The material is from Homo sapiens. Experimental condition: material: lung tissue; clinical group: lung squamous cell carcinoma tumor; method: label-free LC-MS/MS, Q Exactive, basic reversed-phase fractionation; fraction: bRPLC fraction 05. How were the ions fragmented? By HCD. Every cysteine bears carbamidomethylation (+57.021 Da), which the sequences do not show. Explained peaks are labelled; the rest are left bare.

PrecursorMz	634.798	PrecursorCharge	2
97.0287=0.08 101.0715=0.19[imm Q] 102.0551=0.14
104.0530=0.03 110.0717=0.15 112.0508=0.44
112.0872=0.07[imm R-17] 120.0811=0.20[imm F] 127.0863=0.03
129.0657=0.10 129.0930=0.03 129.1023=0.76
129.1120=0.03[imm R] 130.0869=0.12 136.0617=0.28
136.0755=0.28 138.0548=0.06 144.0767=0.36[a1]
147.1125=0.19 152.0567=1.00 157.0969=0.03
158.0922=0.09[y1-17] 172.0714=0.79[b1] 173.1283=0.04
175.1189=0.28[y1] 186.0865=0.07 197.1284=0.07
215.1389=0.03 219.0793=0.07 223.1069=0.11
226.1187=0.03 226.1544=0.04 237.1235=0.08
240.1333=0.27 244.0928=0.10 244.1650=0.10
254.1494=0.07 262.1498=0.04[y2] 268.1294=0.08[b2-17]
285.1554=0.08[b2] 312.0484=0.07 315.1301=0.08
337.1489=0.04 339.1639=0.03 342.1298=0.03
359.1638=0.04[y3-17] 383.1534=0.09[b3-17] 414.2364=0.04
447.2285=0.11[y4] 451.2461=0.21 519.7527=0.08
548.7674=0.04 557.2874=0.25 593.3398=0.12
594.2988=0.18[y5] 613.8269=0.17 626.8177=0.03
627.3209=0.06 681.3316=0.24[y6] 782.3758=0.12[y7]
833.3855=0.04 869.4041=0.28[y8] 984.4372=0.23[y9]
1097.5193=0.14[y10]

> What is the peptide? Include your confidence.
1. [Carbamyl]-QLDSTSFANSR [near certain, 99%]

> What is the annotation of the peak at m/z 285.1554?
The identity of the m/z 285.1554 peak is b2: the first 2 residues (QL), charge 1+.

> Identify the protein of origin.
Fatty acid synthase (FASN, P49327), residues 1714 to 1724.

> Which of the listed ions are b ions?
b1 and b2.

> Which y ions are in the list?
y1, y2, y4, y5, y6, y7, y8, y9 and y10.